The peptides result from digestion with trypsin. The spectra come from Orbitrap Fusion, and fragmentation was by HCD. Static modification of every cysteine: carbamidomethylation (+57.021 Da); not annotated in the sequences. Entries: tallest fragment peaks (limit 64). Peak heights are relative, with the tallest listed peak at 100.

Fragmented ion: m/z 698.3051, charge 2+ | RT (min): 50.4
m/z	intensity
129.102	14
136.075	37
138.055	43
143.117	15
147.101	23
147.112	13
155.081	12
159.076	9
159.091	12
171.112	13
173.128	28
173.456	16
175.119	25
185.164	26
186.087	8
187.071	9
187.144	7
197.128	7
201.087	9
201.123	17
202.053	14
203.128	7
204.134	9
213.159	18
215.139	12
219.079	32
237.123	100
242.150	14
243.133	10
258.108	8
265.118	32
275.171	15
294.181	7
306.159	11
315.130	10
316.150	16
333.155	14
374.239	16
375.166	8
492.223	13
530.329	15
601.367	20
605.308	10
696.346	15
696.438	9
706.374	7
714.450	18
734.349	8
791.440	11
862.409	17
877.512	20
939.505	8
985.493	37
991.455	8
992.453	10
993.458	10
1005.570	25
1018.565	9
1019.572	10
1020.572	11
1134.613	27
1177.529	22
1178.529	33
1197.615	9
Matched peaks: 175.119 y1, 306.159 y2, 492.223 y4, 605.308 y5, 734.349 y6, 862.409 y7, 991.455 y8, 1177.529 y9, 219.079 b2, 155.081 b2-CH4SO, 159.091 imm. W, 992.453 y8 13C, 993.458 y8 13C2
Match: AM(ox)WEQELGEMR, 0.90
PTMs: oxidation on M2
Chemical formula: C58H90N16O20S2
Error: -0.2 ppm
Share of listed intensity explained: 18%
Bonds covered: 8 of 10
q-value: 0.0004